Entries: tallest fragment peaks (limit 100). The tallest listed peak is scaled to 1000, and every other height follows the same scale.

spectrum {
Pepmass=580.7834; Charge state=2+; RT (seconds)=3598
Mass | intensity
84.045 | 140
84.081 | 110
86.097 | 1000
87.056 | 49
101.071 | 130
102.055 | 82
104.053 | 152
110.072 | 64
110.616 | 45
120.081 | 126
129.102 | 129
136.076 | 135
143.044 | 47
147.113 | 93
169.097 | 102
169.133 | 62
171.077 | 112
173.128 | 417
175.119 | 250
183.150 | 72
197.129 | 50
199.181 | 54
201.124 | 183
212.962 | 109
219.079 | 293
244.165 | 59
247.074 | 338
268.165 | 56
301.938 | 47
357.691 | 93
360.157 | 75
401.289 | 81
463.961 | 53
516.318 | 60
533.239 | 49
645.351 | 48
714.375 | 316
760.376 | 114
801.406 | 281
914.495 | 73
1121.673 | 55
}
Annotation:
y1: 175.12
y6: 714.38
y6++: 357.69
y7: 801.41
y8: 914.50
b2: 247.07
b3: 360.16
a2: 219.08
internal-PV-CO: 169.13
internal-LS-CO: 173.13
internal-PV: 197.13
internal-LS: 201.12
immonium L/I: 86.10
immonium M: 104.05
Proposed peptide: DMLSPVDIDR
Match confidence: 0.90
Calculated monoisotopic mass: 1159.5543 Da | Precursor mass error: -1.8 ppm | Matched intensity: 62% | Bond coverage: 4 of 9

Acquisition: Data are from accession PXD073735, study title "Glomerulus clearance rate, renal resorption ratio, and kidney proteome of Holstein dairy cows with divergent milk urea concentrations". Species sampled: Bos taurus. Experimental condition: strain: German Holstein; material: kidney cortex and medulla; medium: total mixed ration, 15% crude protein. The proteins underwent trypsin digestion. The measurements were made on Q Exactive HF.